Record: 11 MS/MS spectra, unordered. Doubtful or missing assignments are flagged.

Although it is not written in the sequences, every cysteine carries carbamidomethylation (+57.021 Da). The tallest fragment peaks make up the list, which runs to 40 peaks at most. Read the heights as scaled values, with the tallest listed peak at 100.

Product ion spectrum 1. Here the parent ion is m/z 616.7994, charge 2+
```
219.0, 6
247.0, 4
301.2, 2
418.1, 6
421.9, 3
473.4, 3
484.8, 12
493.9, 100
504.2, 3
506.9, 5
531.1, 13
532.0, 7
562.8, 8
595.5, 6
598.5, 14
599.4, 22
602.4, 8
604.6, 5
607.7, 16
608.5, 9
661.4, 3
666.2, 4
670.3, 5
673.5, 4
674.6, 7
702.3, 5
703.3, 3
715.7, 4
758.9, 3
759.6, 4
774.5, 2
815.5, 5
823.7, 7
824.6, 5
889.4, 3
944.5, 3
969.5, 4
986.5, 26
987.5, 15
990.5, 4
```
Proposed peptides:
#1 (+26)-GYPDTAALENR - 80%
Matched peaks: 418.1 = y_3 | 531.1 = y_4 | 602.4 = y_5 | 673.5 = y_6 | 774.5 = y_7 | 889.4 = y_8 | 986.5 = y_9 | 493.9 = y_9^2 | 247.0 = b_2 | 702.3 = b_7 | 815.5 = b_8 | 944.5 = b_9 | 969.5 = y_9-17 | 484.8 = y_9-18^2 | 219.0 = a_2 | 607.7 = precursor-18^2 | 703.3 = b_7 M+1 | 987.5 = y_9 M+1

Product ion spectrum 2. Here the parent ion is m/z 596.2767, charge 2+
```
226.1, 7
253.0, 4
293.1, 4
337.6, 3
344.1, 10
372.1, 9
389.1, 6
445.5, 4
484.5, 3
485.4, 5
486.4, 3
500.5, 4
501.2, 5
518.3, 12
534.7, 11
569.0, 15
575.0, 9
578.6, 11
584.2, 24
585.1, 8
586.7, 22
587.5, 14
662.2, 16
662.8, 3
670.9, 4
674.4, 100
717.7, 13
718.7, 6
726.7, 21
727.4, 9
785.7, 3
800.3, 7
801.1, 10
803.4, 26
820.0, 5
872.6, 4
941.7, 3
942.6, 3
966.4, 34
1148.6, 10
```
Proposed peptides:
#1 (+26)-QAYEPCLER - 35%
Matched peaks: 674.4 = y_5 | 337.6 = y_5^2 | 803.4 = y_6 | 966.4 = y_7 | 226.1 = b_2 | 389.1 = b_3 | 518.3 = b_4 | 372.1 = b_3-17 | 501.2 = b_4-17

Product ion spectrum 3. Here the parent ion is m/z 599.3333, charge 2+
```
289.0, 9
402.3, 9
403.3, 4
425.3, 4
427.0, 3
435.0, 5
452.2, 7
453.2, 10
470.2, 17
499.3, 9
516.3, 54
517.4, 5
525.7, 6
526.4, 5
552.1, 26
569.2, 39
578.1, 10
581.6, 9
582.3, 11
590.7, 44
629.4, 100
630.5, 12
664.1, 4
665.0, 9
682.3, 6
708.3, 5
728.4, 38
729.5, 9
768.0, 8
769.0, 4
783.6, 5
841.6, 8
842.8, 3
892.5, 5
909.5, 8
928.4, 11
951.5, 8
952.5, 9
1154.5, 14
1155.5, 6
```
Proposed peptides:
#1 (+26)-QDSLVINLNR - 85%
Mods: an acetaldehyde adduct on the N-terminus
Cleavages seen: 7 of 9
Protein match: FACT complex subunit SPT16 (SUPT16H, Q9Y5B9)
Matched peaks: 289.0 = y_2 | 402.3 = y_3 | 516.3 = y_4 | 629.4 = y_5 | 728.4 = y_6 | 841.6 = y_7 | 928.4 = y_8 | 470.2 = b_4 | 569.2 = b_5 | 682.3 = b_6 | 909.5 = b_8 | 499.3 = y_4-17 | 452.2 = b_4-18 | 453.2 = b_4-17 | 552.1 = b_5-17 | 892.5 = b_8-17 | 517.4 = y_4 M+1 | 630.5 = y_5 M+1 | 729.5 = y_6 M+1 | 842.8 = y_7 M+1

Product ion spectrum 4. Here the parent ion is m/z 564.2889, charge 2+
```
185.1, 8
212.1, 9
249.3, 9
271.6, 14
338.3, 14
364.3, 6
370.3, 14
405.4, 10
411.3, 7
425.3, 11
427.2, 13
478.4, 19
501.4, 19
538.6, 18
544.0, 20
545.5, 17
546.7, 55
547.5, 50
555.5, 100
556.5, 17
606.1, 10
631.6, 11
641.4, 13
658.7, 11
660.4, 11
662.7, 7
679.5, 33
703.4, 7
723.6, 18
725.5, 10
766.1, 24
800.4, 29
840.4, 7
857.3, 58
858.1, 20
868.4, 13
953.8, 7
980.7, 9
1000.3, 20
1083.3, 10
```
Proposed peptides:
#1 NRGPPPSW(kyn)GR - 85%
Mods: oxidation to kynurenine on W8
Cleavages seen: 5 of 9
Protein match: Serine/arginine-rich splicing factor 3 (SRSF3, P84103)
Matched peaks: 606.1 = y_5 | 703.4 = y_6 | 800.4 = y_7 | 857.3 = y_8 | 425.3 = b_4 | 953.8 = b_9 | 840.4 = y_8-17 | 868.4 = a_8 | 555.5 = precursor-18^2

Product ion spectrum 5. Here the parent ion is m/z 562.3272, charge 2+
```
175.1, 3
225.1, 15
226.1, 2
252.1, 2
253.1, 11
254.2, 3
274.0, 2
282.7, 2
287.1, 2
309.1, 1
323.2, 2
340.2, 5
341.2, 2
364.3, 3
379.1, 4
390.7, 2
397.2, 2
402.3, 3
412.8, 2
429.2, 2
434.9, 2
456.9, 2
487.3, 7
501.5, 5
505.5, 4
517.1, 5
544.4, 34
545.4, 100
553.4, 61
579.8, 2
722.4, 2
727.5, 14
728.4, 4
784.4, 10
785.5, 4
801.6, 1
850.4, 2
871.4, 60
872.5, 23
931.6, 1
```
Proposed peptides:
#1 (+26)-LLSGPLDQVR - 85%
Mods: an acetaldehyde adduct on the N-terminus
Cleavages seen: 6 of 9
Protein match: Tyrosine-protein phosphatase non-receptor type 23 (PTPN23, Q9H3S7)
Matched peaks: 175.1 = y_1 | 402.3 = y_3 | 517.1 = y_4 | 727.5 = y_6 | 364.3 = y_6^2 | 784.4 = y_7 | 871.4 = y_8 | 253.1 = b_2 | 340.2 = b_3 | 397.2 = b_4 | 722.4 = b_7 | 379.1 = b_4-18 | 225.1 = a_2 | 553.4 = precursor-18^2 | 728.4 = y_6 M+1 | 785.5 = y_7 M+1 | 872.5 = y_8 M+1

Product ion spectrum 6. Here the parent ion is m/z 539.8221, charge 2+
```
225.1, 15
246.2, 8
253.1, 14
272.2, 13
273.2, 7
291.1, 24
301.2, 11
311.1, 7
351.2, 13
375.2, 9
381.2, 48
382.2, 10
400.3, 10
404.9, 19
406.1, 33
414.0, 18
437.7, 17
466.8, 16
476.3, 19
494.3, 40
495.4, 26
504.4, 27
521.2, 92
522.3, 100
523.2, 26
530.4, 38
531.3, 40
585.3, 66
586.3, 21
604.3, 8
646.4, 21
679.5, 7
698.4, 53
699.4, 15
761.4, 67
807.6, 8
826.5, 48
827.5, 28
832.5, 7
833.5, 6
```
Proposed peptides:
#1 (+26)-LLQLGQQPR - 80%
Matched peaks: 272.2 = y_2 | 400.3 = y_3 | 585.3 = y_5 | 698.4 = y_6 | 826.5 = y_7 | 253.1 = b_2 | 381.2 = b_3 | 494.3 = b_4 | 679.5 = b_6 | 807.6 = b_7 | 476.3 = b_4-18 | 225.1 = a_2 | 586.3 = y_5 M+1 | 699.4 = y_6 M+1 | 827.5 = y_7 M+1

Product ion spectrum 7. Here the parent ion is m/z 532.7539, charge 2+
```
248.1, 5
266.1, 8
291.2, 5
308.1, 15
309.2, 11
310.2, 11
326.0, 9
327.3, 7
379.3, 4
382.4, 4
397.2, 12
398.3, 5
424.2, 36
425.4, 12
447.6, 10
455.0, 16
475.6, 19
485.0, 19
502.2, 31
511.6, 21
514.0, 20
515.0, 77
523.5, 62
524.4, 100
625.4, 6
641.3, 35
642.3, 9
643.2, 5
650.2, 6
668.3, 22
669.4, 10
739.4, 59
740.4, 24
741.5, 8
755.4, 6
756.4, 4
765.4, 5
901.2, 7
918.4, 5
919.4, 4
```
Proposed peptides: unknown

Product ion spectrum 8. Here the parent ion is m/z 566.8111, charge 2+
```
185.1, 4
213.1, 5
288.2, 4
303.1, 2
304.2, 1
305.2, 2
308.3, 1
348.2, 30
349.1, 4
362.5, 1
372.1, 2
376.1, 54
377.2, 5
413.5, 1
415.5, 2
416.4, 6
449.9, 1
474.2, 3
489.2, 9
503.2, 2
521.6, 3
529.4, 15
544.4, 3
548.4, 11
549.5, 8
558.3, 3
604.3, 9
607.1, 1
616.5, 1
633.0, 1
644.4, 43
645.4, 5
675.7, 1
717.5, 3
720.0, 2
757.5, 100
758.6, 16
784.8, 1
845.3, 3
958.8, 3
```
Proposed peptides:
#1 (+26)-YWIDIQLR - 85%
Mods: an acetaldehyde adduct on the N-terminus
Cleavages seen: 5 of 7
Protein match: Pre-mRNA-processing-splicing factor 8 (PRPF8, Q6P2Q9)
Matched peaks: 288.2 = y_2 | 416.4 = y_3 | 529.4 = y_4 | 644.4 = y_5 | 757.5 = y_6 | 376.1 = b_2 | 489.2 = b_3 | 604.3 = b_4 | 717.5 = b_5 | 845.3 = b_6 | 348.2 = a_2 | 377.2 = b_2 M+1 | 645.4 = y_5 M+1 | 758.6 = y_6 M+1

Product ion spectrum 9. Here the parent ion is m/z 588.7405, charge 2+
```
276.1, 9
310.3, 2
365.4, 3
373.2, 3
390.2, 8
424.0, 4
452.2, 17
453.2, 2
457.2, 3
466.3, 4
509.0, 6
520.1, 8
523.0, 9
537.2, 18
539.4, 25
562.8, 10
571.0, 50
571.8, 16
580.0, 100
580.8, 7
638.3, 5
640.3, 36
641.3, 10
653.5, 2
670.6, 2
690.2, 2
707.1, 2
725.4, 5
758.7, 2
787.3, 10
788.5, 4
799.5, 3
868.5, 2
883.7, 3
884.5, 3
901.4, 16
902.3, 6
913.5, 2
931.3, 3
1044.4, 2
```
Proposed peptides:
#1 CDNFTSSW(kyn)R - 85%
Mods: oxidation to kynurenine on W8
Cleavages seen: 6 of 8
Protein match: Plectin (PLEC, Q15149)
Matched peaks: 365.4 = y_2 | 452.2 = y_3 | 539.4 = y_4 | 640.3 = y_5 | 787.3 = y_6 | 901.4 = y_7 | 276.1 = b_2 | 390.2 = b_3 | 537.2 = b_4 | 638.3 = b_5 | 725.4 = b_6 | 373.2 = b_3-17 | 520.1 = b_4-17 | 580.0 = precursor-18^2 | 453.2 = y_3 M+1 | 641.3 = y_5 M+1 | 788.5 = y_6 M+1 | 902.3 = y_7 M+1

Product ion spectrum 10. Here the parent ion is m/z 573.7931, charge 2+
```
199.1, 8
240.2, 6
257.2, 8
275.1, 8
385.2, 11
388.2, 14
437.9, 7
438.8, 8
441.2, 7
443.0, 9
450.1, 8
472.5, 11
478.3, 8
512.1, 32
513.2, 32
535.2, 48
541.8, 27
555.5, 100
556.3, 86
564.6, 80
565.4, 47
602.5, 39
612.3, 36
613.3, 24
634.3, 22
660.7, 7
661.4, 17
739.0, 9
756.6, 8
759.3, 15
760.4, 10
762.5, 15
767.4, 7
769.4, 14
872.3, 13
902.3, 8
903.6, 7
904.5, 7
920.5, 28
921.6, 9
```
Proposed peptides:
#1 (+26)-DDQQVFIQK - 85%
Mods: an acetaldehyde adduct on the N-terminus
Cleavages seen: 5 of 8
Matched peaks: 275.1 = y_2 | 388.2 = y_3 | 535.2 = y_4 | 634.3 = y_5 | 762.5 = y_6 | 385.2 = b_3 | 612.3 = b_5 | 759.3 = b_6 | 872.3 = b_7 | 257.2 = y_2-18 or b_2 | 564.6 = precursor-18^2

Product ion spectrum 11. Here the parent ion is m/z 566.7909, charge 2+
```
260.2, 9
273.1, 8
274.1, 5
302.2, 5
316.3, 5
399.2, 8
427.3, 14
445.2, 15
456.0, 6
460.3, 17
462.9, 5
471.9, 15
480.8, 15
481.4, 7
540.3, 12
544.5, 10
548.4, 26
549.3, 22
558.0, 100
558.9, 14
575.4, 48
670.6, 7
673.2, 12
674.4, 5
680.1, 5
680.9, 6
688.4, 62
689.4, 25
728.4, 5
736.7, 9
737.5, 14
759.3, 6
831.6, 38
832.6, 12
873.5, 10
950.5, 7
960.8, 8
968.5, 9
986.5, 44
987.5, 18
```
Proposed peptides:
#1 GDEE(me)LDSLIK - 85%
Mods: methylation on E4
Cleavages seen: 7 of 9
Matched peaks: 260.2 = y_2 | 460.3 = y_4 | 575.4 = y_5 | 688.4 = y_6 | 831.6 = y_7 | 480.8 = y_8^2 | 302.2 = b_3 | 445.2 = b_4 | 673.2 = b_6 | 873.5 = b_8 | 986.5 = b_9 | 670.6 = y_6-18 | 471.9 = y_8-18^2 | 427.3 = b_4-18 | 540.3 = b_5-18 | 968.5 = b_9-18 | 558.0 = precursor-18^2 | 674.4 = b_6 M+1 | 689.4 = y_6 M+1 | 832.6 = y_7 M+1 | 987.5 = b_9 M+1

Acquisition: Source species: Homo sapiens. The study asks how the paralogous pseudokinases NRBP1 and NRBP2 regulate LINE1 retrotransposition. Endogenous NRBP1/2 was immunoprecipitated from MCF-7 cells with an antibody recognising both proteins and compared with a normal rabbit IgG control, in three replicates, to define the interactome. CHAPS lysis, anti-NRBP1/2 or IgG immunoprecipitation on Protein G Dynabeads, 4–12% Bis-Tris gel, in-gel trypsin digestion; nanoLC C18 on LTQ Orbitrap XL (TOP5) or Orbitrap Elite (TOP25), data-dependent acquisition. The protein sample was treated with trypsin for digestion. Fragment tolerance: 0.5 m/z.